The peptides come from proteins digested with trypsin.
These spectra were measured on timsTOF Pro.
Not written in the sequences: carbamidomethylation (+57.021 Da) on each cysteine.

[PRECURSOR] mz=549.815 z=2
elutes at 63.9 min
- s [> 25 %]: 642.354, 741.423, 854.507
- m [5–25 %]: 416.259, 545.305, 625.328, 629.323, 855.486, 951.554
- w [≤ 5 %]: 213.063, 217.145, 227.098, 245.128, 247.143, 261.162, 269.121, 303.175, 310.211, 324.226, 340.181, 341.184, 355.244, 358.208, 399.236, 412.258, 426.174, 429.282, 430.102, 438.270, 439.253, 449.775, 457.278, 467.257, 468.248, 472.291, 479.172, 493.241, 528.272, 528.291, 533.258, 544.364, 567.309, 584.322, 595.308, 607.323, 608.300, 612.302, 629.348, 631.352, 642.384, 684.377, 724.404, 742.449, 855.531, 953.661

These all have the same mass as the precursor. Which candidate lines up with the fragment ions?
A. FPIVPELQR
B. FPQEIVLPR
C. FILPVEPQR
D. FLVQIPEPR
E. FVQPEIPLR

The answer is FPIVPELQR, option A. Ion types: b and y; matched: 10 for A, 3 for B, 3 for C, 2 for D and 2 for E.

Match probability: 0.99
Annotation: 245.13 (b2), 303.18 (y2), 310.21 (PIV internal), 358.21 (b3), 399.24 (y3-NH3), 416.26 (y3), 429.28 (a4), 439.25 (IVPE internal), 457.28 (b4), 528.27 (y4-NH3), 545.31 (y4), 625.33 (y5-NH3), 642.35 (y5), 724.40 (y6-NH3), 741.42 (y6), 854.51 (y7), 951.55 (y8)